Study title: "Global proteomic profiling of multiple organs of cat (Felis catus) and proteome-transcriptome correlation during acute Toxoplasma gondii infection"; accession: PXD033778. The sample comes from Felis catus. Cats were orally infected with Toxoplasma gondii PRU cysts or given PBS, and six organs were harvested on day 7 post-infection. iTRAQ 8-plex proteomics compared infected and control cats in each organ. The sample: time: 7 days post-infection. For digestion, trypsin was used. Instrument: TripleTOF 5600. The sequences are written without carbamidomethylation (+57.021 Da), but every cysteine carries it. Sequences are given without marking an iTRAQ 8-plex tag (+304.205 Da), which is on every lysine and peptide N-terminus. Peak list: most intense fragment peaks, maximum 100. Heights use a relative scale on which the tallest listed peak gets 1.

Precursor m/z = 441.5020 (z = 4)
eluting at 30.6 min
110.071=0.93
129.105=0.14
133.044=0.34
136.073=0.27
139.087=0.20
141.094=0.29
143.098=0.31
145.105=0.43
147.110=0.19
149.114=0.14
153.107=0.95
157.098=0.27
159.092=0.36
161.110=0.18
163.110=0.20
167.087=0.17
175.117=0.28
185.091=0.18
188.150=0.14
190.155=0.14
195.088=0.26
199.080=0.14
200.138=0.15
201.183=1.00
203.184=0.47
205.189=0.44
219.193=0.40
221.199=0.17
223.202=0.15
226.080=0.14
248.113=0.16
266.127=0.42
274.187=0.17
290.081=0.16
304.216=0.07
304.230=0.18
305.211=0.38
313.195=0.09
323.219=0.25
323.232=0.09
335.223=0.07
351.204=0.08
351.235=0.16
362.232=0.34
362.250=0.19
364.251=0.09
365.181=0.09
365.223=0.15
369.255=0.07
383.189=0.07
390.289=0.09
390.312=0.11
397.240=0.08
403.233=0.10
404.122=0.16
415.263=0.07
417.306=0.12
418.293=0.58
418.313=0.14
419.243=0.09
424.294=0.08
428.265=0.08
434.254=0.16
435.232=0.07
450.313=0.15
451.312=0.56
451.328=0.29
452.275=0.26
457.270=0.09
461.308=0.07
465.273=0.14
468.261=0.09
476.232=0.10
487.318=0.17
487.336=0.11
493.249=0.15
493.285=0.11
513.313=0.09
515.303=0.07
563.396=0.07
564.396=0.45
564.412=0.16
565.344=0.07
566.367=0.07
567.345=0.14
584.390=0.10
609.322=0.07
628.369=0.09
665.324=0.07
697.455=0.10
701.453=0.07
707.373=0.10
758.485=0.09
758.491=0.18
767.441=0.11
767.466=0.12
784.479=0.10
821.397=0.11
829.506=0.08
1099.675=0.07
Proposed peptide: LCENIAGHLK [90%]
PTMs: only the fixed ones | Elemental formula: C63[13C]14H131N21[15N]2O21S | Theoretical neutral mass: 1762.0021 Da | Error: -13.1 ppm | Explained intensity: 19% | Backbone bonds with an ion: 8 of 9 | Residues the ladder does not order: C2-E3
Peaks accounted for: 110.071 [immonium H] | 274.187 [y2-17(2+)] | 305.211 [intact tag] | 351.235 [y3(2+)] | 415.263 [y5(2+)] | 418.293 [b1] | 451.312 [y1] | 564.396 [y2] | 701.453 [y3] | 707.373 [b3] | 758.485 [y4] | 821.397 [b4] | 829.506 [y5]